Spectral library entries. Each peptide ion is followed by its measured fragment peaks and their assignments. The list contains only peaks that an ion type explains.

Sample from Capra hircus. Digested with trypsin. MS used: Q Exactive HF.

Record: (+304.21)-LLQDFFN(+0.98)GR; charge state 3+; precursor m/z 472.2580
(101.071 m/z, 29) [immonium Q]
(112.087 m/z, 3) [immonium R-NH3]
(158.092 m/z, 11) [y1-NH3]
(175.119 m/z, 17) [y1]
(215.114 m/z, 6) [y2-NH3]
(216.099 m/z, 2) [QD-CO internal]
(232.141 m/z, 100) [y2]
(235.108 m/z, 12) [DF-CO internal]
(242.152 m/z, 3) [LQ internal]
(244.094 m/z, 7) [QD internal]
(263.104 m/z, 4) [DF internal]
(329.158 m/z, 3) [y3-H2O]
(330.141 m/z, 16) [y3-NH3]
(347.168 m/z, 40) [y3]
(390.297 m/z, 12) [a1]
(418.293 m/z, 95) [b1]
(477.207 m/z, 7) [y4-NH3]
(494.237 m/z, 30) [y4]
(503.383 m/z, 6) [a2]
(531.376 m/z, 11) [b2]
(641.304 m/z, 14) [y5]
(756.333 m/z, 12) [y6]
(774.464 m/z, 8) [b4]
(867.368 m/z, 4) [y7-NH3]
(884.382 m/z, 3) [y7]
Estimated confidence: 0.99

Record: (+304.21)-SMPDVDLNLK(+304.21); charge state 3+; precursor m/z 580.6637
(104.053 m/z, 10) [immonium M]
(185.093 m/z, 9) [PD-CO internal]
(200.140 m/z, 11) [LN-CO internal]
(201.124 m/z, 18) [DL-CO internal]
(213.087 m/z, 49) [PD internal]
(228.134 m/z, 9) [LN internal]
(229.119 m/z, 5) [DL internal]
(305.210 m/z, 23) [whole tag]
(312.156 m/z, 8) [PDV internal]
(364.249 m/z, 5) [a1]
(392.242 m/z, 68) [b1]
(427.183 m/z, 36) [PDVD internal]
(451.315 m/z, 100) [y1]
(495.287 m/z, 24) [a2]
(505.270 m/z, 27) [b2-H2O]
(523.283 m/z, 75) [b2]
(564.399 m/z, 32) [y2]
(661.419 m/z, 14) [y3-NH3]
(735.362 m/z, 75) [b4]
(806.437 m/z, 9) [a5]
(834.431 m/z, 11) [b5]
(949.458 m/z, 62) [b6]
Estimated confidence: 0.99

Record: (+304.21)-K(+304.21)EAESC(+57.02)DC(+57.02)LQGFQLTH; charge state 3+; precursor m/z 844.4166
(101.071 m/z, 16) [immonium Q]
(110.071 m/z, 64) [immonium H]
(133.043 m/z, 8) [immonium C(cam)]
(156.077 m/z, 100) [y1]
(177.103 m/z, 8) [GF-CO internal]
(205.097 m/z, 3) [GF internal]
(215.138 m/z, 3) [LT internal]
(239.114 m/z, 15) [y2-H2O]
(257.125 m/z, 32) [y2]
(305.212 m/z, 7) [whole tag]
(333.157 m/z, 9) [QGF internal]
(352.198 m/z, 3) [y3-H2O]
(369.257 m/z, 9) [b1^2]
(370.206 m/z, 6) [y3]
(433.778 m/z, 13) [b2^2]
(469.297 m/z, 9) [b3^2]
(481.245 m/z, 4) [y4-NH3]
(533.820 m/z, 11) [b4^2]
(577.335 m/z, 4) [b5^2]
(657.348 m/z, 4) [b6^2]
(702.348 m/z, 3) [y6]
(714.863 m/z, 38) [b7^2]
(737.504 m/z, 8) [b1]
(794.879 m/z, 23) [b8^2]
(813.382 m/z, 5) [y7-NH3]
(851.421 m/z, 11) [b9^2]
(915.443 m/z, 12) [b10^2]
(935.461 m/z, 7) [b11-NH3^2]
(943.954 m/z, 5) [b11^2]
(1066.618 m/z, 3) [b4]
Estimated confidence: 0.99